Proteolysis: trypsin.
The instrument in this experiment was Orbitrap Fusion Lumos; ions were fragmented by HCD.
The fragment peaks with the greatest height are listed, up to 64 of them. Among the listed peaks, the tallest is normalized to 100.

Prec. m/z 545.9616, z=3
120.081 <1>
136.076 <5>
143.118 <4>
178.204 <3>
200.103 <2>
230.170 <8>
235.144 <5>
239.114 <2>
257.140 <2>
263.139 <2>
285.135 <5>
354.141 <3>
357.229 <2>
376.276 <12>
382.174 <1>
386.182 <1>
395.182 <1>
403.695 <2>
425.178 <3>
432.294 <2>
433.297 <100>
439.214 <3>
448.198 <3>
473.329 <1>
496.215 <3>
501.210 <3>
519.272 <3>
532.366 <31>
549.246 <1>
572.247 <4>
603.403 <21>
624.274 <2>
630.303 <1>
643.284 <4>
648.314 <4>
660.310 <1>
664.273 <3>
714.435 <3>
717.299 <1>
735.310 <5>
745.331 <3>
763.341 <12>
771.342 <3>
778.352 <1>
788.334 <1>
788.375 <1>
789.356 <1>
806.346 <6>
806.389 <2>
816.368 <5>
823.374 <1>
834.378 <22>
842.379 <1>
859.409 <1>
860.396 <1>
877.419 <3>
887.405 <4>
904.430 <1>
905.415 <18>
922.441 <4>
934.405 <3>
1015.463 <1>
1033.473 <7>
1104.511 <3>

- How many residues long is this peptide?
  Peptide length = 13 residues.

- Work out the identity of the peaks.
  120.08 = imm F, 136.08 = imm Y, 200.10 = int AQ, 230.17 = tag ion, 235.14 = a2, 239.11 = int HT, 257.14 = int FH-CO, 263.14 = b2, 285.14 = int FH, 354.14 = int HTD, 376.28 = y1, 382.17 = b6(2+), 386.18 = int FHT, 425.18 = int HTDA, 433.30 = y2, 448.20 = int YFH, 501.21 = int FHTD, 532.37 = y3, 549.25 = int YFHT, 603.40 = y4, 630.30 = b5-H2O, 648.31 = b5, 714.44 = y5-NH3, 745.33 = b6-H2O, 763.34 = b6, 806.39 = a7, 816.37 = b7-H2O, 834.38 = b7, 877.42 = a8, 887.41 = b8-H2O, 905.42 = b8, 1015.46 = b9-H2O, 1033.47 = b9, 1104.51 = b10

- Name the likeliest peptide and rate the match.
  VYFHTDAAQAVGK[TMT6plex]
Est. probability: 99%